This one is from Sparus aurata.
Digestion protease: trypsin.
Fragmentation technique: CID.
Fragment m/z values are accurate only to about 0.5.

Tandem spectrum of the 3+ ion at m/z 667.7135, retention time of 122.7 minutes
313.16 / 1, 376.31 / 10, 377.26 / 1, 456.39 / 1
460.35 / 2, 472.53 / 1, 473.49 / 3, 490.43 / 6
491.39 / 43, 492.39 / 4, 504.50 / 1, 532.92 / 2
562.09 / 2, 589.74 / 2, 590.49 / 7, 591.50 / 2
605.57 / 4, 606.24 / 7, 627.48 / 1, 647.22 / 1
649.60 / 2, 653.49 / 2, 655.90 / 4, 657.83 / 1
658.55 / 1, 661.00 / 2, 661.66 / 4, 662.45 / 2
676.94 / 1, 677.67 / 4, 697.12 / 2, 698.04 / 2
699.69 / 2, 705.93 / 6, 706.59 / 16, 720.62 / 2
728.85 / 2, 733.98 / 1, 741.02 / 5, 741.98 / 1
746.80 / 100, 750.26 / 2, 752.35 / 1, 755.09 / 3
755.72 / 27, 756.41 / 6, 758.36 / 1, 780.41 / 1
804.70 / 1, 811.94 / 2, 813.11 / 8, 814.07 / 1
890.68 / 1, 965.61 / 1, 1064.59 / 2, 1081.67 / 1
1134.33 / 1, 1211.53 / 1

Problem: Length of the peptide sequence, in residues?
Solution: Length: 14 residues.

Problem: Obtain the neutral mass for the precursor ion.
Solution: 2000.119 Da, calculated as (m/z − 1.00728) × 3.

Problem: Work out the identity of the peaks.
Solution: 376.31 = y(1) +K[+229.1629], 491.39 = y(2) +D, 590.49 = y(3) +V, 705.93 = y(11) 2+, 755.72 = y(12) 2+ +V, 492.39 = b(2) +[+229.1629]-YV, 965.61 = b(7), 1064.59 = b(8) +V, 532.92 = b(8) 2+, 706.59 = b(11) 2+ +FLS, 746.80 = b(12)-H2O 2+ or y(12)-H2O 2+, 377.26 = y(1) iso1

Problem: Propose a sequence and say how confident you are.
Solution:
#1 [+229.1629]-YVVESTGVFLSVDK[+229.1629]	0.99

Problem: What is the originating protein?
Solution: Glyceraldehyde-3-phosphate dehydrogenase (GAPDHS, A0A671WFH9), residues 93 to 106.

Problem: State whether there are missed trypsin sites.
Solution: Zero.

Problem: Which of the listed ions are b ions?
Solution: b2, b7, b8 and b11.